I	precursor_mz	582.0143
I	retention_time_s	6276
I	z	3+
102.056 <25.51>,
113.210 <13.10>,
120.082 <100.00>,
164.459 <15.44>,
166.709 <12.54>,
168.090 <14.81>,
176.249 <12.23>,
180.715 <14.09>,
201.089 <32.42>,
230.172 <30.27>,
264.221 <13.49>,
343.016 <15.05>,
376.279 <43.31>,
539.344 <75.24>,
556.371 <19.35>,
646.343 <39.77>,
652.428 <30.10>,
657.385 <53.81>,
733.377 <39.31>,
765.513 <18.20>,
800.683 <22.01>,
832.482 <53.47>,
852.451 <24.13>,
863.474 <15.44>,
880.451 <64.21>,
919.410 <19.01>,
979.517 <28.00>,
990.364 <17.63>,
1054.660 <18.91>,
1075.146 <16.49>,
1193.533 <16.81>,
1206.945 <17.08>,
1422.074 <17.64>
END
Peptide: [TMT6plex]-GPFDSFVILYK[TMT6plex] (0.99)
PTMs: a TMT 6/10/11-plex tag on the N-terminus and a TMT 6/10/11-plex tag on K11
Formula: C80[13C]8H132N14[15N]2O20
Calculated mass: 1743.0013 Da
Precursor mass error: +11.3 ppm
Share of listed intensity explained: 52%
Bond coverage: 7 of 10
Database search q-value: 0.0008
Precursor neutral mass: 1743.021 Da
Residues the ladder does not order: G1-D4
Peak annotations: 376.279 y(1), 539.344 y(2), 652.428 y(3), 765.513 y(4), 646.343 b(4), 733.377 b(5), 880.451 b(6), 979.517 b(7), 852.451 a(6), 120.082 F immonium, 230.172 whole tag

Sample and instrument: Sample details: organism: Mus musculus; material: skin; treatment: vehicle (propylene glycol, ethanol, water); time: 1 week; fraction: 4. The protease used was trypsin. Instrument = Q Exactive; fragmentation = HCD.